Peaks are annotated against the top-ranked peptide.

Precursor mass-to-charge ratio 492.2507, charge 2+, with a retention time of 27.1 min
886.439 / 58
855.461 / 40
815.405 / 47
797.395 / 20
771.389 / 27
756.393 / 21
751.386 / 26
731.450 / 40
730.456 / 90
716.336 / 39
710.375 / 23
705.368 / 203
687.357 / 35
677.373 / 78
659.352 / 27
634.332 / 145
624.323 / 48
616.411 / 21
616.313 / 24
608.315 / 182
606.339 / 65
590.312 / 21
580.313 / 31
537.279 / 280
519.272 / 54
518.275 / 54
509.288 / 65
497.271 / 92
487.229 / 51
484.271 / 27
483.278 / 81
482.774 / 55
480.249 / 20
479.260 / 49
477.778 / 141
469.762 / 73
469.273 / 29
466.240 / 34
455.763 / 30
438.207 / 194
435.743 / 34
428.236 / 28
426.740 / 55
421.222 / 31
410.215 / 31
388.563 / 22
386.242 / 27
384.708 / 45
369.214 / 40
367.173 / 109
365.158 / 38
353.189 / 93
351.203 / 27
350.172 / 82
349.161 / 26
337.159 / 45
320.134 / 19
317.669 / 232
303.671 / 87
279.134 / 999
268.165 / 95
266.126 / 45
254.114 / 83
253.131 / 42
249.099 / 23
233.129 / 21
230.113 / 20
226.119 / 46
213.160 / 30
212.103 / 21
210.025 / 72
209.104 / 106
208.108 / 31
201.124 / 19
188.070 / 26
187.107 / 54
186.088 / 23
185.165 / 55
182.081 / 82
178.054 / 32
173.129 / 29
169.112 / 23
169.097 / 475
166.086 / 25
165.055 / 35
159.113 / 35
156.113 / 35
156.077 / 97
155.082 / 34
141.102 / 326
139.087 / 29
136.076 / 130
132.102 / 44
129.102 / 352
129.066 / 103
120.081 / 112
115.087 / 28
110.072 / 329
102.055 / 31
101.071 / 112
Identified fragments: {"182.081": "y1 +Y", "279.134": "y2 +P", "350.172": "y3 +A", "487.229": "y4 +H", "716.336": "y6 +TQ", "815.405": "y7 +V", "886.439": "y8 +A", "169.097": "b2 +PA", "268.165": "b3 +V", "369.214": "b4 +T", "497.271": "b5 +Q", "634.332": "b6 +H", "317.669": "b6++", "705.368": "b7 +A", "353.189": "b7++", "797.395": "y7-H2O", "351.203": "b4-H2O", "479.260": "b5-H2O", "480.249": "b5-NH3", "687.357": "b7-H2O", "141.102": "a2", "606.339": "a6", "677.373": "a7", "173.129": "VT-CO internal", "201.124": "VT internal", "209.104": "HA internal", "212.103": "TQ-H2O internal", "230.113": "TQ internal", "266.126": "QH internal", "337.159": "QHA internal", "349.161": "TQH-H2O internal", "367.173": "TQH internal", "438.207": "TQHA internal", "466.240": "VTQH internal", "101.071": "immonium Q", "110.072": "immonium H", "136.076": "immonium Y"}
Candidate: PAVTQHAPY (confidence 99%)
Modified residues: none
Calculated mass: 982.4872 Da
Precursor error: -0.4 ppm
Explained intensity: 57%
Bonds covered: 8 of 8
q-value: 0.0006
Protein: Thioredoxin-dependent peroxide reductase, mitochondrial (PRDX3, P30048)
Protein positions: 63-71
Protein's organism: Homo sapiens
Observed mass: 982.487 Da
Order taken from the database: none

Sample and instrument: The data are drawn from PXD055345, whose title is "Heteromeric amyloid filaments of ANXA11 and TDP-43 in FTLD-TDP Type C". The sample comes from Homo sapiens. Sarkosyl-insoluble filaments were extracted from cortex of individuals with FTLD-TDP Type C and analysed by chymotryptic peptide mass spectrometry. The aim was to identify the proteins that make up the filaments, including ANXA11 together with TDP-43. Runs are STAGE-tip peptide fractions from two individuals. Recorded for this sample: material: prefrontal cortex, sarkosyl-insoluble filament extract; clinical group: FTLD-TDP type C; extract: sarkosyl-insoluble, chymotrypsin digest; fraction: 2. Digestion of the proteins employed chymotrypsin. Run on Q Exactive Plus, fragmented with HCD.